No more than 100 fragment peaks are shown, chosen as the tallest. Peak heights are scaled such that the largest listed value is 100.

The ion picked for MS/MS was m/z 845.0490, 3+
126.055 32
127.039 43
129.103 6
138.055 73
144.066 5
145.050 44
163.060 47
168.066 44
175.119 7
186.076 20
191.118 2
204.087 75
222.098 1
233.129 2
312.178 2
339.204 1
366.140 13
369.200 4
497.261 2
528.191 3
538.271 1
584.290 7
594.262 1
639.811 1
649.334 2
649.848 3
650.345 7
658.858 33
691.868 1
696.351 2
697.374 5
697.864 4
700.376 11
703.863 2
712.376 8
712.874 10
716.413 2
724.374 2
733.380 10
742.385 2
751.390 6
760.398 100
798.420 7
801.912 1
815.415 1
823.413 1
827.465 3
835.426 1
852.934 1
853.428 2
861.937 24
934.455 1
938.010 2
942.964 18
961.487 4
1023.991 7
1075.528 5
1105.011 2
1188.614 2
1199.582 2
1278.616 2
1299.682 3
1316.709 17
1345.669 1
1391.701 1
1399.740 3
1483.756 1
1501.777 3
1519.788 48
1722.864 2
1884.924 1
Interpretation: KLN[Glycan:HexNAc2Hex5]YTLSQGHR
Confidence: 0.90
Formula: C103H169N21O52
Theoretical neutral mass: 2532.1225 Da
Precursor mass error: +1.0 ppm
Protein match: Aminopeptidase N (ANPEP, P15144)
Location: 126-136
Species: Homo sapiens
Neutral mass: 2532.125 Da
Peak identities: {"138.055": "ox HexNAc fragment", "144.066": "ox HexNAc fragment", "168.066": "ox HexNAc-2H2O", "175.119": "y1", "186.076": "ox HexNAc-H2O", "204.087": "ox HexNAc", "312.178": "y2", "339.204": "b3-NH3", "366.140": "ox HexHexNAc", "369.200": "y3", "497.261": "y4", "528.191": "ox Hex2HexNAc", "538.271": "y9++", "584.290": "y5", "658.858": "Y0++", "697.374": "y6", "760.398": "Y1++", "798.420": "y7", "861.937": "Y2++", "942.964": "Y3++", "961.487": "y8", "1023.991": "Y4++", "1075.528": "y9", "1105.011": "Y5++", "1188.614": "y10", "1316.709": "Y0", "1519.788": "Y1", "1722.864": "Y2", "1884.924": "Y3"}

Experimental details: Sample origin: Homo sapiens. The digesting enzyme was trypsin. Recorded with HCD fragmentation (instrument: Q Exactive Plus).